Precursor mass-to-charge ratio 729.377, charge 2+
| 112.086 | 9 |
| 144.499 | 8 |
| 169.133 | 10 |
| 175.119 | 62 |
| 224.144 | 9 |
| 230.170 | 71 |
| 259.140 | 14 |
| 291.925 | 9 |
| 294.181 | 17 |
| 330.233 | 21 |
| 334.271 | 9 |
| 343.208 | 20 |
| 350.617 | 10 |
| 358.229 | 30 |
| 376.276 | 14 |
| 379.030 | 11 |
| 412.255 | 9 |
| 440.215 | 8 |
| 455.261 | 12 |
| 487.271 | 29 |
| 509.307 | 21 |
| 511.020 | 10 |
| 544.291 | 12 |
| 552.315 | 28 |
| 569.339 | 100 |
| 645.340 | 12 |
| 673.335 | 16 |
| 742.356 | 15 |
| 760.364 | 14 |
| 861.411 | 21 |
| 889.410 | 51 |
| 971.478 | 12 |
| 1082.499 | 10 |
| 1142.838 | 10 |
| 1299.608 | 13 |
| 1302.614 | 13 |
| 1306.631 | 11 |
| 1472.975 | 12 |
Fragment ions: 175.119 y1; 569.339 y5; 971.478 y9; 358.229 b1; 487.271 b2; 544.291 b3; 673.335 b4; 760.364 b5; 889.410 b6; 259.140 y2-17; 455.261 y4-17; 552.315 y5-17; 742.356 b5-18; 330.233 a1; 645.340 a4; 861.411 a6; 294.181 internal-PPV; 112.086 imm. R-17; 230.170 intact tag
Likeliest peptide: [TMT6plex]-QEGESEPPVTR
ID confidence: confident
Molecular formula: C58[13C]4H101N16[15N]O23
Monoisotopic mass: 1456.7361 Da
Matched intensity: 72%
Bonds covered: 7 of 10
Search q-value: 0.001
Protein: tRNA (uracil-5-)-methyltransferase homolog A (TRMT2A, Q8IZ69)
Location: 157-167
Species: Homo sapiens

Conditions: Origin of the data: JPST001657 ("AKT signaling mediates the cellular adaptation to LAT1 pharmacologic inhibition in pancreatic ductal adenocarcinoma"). The specimen is from Homo sapiens. Sample conditions: strain: MIA PaCa-2; material: cells. The peptides result from digestion with trypsin. Acquisition instrument: Q Exactive.